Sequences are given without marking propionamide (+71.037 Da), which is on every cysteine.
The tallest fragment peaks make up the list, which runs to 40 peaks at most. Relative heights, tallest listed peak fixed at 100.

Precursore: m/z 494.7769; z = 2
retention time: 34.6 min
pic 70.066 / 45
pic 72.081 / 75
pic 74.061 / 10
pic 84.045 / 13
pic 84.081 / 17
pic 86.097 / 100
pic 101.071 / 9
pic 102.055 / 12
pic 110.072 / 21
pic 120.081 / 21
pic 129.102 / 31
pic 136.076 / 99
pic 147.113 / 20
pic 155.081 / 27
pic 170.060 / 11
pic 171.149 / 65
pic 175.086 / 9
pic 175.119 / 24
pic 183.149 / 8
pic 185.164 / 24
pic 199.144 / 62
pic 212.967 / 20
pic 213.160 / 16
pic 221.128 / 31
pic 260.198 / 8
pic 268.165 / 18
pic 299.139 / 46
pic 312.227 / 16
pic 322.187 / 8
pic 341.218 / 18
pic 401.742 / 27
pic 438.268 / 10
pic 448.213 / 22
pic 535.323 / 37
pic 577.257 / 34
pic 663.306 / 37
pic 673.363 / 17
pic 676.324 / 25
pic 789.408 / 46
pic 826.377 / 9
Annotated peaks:
y1	147.11
y3	341.22
y4	438.27
y5	535.32
y5++	268.17
y8++	401.74
y1-H2O	129.10
imm. P	70.07
imm. K-NH3	84.08
imm. L/I	86.10
Rank 1: ADPGIPPPPK (very likely)
Modified residues: none; Molecular formula: C46H73N11O13; Precursor error: +0.3 ppm; Share of listed intensity explained: 28%; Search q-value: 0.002; Protein: Epidermal growth factor receptor kinase substrate 8 (EPS8, A0A3Q1M2P8); Taxon: Bos taurus

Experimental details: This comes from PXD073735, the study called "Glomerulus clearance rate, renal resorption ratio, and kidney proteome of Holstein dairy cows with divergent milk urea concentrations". The specimen is from Bos taurus. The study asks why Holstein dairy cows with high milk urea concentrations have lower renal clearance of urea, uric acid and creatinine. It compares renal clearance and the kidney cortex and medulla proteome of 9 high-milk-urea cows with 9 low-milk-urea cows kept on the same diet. Experimental condition: strain: German Holstein; material: kidney cortex and medulla; medium: total mixed ration, 15% crude protein. The enzyme used for digestion was trypsin. Data were collected on Q Exactive HF.